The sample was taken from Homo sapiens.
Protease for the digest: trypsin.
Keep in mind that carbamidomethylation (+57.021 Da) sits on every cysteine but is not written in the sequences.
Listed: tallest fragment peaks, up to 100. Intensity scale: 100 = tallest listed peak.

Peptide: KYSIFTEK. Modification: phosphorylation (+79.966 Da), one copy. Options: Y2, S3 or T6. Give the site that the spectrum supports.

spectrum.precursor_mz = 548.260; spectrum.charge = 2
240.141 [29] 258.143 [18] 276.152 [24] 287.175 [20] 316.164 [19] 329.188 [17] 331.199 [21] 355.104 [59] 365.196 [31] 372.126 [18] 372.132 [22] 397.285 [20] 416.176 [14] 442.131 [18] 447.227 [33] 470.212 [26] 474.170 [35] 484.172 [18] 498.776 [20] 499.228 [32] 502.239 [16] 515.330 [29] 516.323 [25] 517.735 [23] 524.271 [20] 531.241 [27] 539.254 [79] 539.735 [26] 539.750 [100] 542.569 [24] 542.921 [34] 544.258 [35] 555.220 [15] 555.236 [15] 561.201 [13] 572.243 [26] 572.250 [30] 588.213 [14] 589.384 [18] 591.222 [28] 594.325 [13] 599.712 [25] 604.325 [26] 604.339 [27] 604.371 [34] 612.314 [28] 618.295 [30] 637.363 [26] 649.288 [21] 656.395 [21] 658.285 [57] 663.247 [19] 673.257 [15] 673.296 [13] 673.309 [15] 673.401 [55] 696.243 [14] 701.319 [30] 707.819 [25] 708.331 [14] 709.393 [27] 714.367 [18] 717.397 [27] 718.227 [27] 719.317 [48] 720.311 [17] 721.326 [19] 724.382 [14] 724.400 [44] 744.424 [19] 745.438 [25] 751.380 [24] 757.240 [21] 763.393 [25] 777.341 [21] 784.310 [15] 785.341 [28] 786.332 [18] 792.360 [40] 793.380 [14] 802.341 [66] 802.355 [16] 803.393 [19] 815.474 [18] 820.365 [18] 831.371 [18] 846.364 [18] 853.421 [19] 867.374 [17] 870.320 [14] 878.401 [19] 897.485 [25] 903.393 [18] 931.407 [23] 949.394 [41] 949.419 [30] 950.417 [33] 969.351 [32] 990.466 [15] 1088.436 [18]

Y2 bears the modification, and the peptide is KY(+79.97)SIFTEK. The assignment to Y2 agrees with b2 at 372.132 and y6 at 724.382, while the assignment to S3 does not. A modification at Y2 accounts for b4 at 572.250, y5 at 637.363 and b5 at 719.317, whereas one at T6 does not.

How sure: firm, 99%
Explained peaks:
276.152 → y2
524.271 → y4
637.363 → y5
724.382 → y6
372.132 → b2
572.250 → b4
719.317 → b5
820.365 → b6
949.394 → b7
258.143 → y2-H2O
355.104 → b2-NH3
442.131 → b3-NH3
555.220 → b4-NH3
701.319 → b5-H2O
802.355 → b6-H2O
931.407 → b7-H2O
539.254 → precursor-H2O 2+
539.750 → precursor-NH3 2+
591.222 → internal Y(+79.97)SIF